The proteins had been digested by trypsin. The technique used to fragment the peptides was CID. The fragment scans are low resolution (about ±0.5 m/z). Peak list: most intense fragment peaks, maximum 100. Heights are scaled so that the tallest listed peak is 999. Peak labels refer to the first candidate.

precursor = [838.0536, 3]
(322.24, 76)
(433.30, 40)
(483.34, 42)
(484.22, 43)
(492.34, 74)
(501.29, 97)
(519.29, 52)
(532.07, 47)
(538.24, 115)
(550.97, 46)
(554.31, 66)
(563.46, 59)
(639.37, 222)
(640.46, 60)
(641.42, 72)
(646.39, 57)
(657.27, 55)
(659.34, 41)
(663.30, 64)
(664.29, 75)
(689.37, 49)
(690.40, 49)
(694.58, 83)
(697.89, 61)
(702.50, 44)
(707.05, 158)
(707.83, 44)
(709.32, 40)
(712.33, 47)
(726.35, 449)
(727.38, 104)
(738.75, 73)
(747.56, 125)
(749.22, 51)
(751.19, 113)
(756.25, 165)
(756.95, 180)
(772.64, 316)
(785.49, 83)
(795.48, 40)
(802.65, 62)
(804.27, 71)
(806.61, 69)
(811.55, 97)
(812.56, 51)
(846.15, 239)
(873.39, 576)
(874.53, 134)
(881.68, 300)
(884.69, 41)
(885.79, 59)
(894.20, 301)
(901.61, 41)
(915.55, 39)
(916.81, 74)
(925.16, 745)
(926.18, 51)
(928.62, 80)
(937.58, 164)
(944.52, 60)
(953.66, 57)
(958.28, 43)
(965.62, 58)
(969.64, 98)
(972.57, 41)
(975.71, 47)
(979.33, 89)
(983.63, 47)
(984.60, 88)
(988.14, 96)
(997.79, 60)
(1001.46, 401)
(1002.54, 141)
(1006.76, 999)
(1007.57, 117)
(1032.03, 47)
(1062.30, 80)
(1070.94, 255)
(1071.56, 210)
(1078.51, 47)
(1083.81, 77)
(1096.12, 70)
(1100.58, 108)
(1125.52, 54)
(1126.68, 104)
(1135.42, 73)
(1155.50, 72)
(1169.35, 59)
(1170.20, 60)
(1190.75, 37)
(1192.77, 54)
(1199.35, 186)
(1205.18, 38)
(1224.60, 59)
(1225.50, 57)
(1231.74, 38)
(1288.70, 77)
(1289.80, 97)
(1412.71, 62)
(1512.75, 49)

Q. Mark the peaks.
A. 322.24 = y2 +FR | 538.24 = y4 +SE | 639.37 = y5 +T | 726.35 = y6 +S | 873.39 = y7 +F | 1001.46 = y8 +Q | 1100.58 = y9 +V | 1288.70 = y11 +GM | 694.58 = y12^2 +V | 772.64 = y13^2 +R | 846.15 = y14^2 +F | 881.68 = y15^2 +A | 925.16 = y16^2 +S | 1006.76 = y17^2 +Y | 1070.94 = y18^2 +E | 664.29 = b6 | 751.19 = b7 +S | 1125.52 = b10 +AFR | 1224.60 = b11 +V | 641.42 = b12^2 +G | 1412.71 = b13 +M | 707.05 = b13^2 | 756.25 = b14^2 +V | 894.20 = b16^2 +QF | 937.58 = b17^2 +S | 988.14 = b18^2 +T | 1096.12 = b20^2 +SE | 433.30 = y3-H2O | 709.32 = y6-NH3 | 804.27 = b8-H2O | 747.56 = b14-H2O^2 | 811.55 = b15-H2O^2 | 501.29 = y8^2 or b5 | 640.46 = y5 isotope | 727.38 = y6 isotope | 874.53 = y7 isotope | 1002.54 = y8 isotope | 1225.50 = b11 isotope

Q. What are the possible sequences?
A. GADQEYSAFRVGMVQFSTSEFR
Estimated probability: 99%

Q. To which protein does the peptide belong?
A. Glutamate receptor 2 (Gria2, P23819, Mus musculus), residues 36 to 57; it is shared, with other genes numbering 2.

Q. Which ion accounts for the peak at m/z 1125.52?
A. m/z 1125.52 is due to b10, that is, the first 10 residues (GADQEYSAFR), charge 1+.